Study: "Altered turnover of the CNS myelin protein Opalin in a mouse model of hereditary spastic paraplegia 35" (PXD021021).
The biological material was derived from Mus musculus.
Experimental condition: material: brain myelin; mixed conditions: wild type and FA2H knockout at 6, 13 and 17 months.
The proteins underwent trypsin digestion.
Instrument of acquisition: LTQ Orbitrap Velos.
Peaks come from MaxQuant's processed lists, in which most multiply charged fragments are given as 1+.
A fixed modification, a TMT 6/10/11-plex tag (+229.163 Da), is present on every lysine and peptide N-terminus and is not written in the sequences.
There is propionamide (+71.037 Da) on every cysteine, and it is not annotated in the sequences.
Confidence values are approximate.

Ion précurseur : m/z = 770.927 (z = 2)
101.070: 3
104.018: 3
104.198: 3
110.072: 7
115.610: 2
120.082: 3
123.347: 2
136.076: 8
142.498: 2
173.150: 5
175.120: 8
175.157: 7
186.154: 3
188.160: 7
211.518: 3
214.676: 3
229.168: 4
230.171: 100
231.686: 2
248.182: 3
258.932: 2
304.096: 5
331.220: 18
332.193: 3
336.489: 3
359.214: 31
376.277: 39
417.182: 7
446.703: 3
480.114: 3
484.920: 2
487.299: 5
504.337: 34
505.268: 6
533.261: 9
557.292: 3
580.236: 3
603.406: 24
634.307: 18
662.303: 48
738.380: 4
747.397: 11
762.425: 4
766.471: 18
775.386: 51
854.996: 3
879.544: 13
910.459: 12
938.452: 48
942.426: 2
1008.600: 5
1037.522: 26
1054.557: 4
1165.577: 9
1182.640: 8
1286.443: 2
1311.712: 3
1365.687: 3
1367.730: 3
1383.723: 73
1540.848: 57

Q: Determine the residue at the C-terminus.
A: K, that is, lysine.

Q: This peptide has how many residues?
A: Its length is 8 residues.

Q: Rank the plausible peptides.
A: ECELYVQK
How sure: confident, 99%
Competing matches: none

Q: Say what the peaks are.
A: 101.070 is imm. Q | 136.076 is imm. Y | 230.171 is cleaved tag | 304.096 is internal CE | 331.220 is a1 | 359.214 is b1 | 376.277 is y1 | 417.182 is internal CEL | 504.337 is y2 | 505.268 is a2 | 533.261 is b2 | 603.406 is y3 | 634.307 is a3 | 662.303 is b3 | 747.397 is a4 | 762.425 is prec-NH3^2+ | 766.471 is y4 | 775.386 is b4 | 879.544 is y5 | 910.459 is a5 | 938.452 is b5 | 1008.600 is y6 | 1037.522 is b6 | 1165.577 is b7 | 1182.640 is y7 | 1540.848 is prec

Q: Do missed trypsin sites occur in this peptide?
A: None were missed.

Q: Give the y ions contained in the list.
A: y1, y2, y3, y4, y5, y6 and y7.

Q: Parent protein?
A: cAMP-dependent protein kinase type I-alpha regulatory subunit (Prkar1a, Q9DBC7), residues 17 to 24.

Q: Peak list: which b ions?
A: b1, b2, b3, b4, b5, b6 and b7.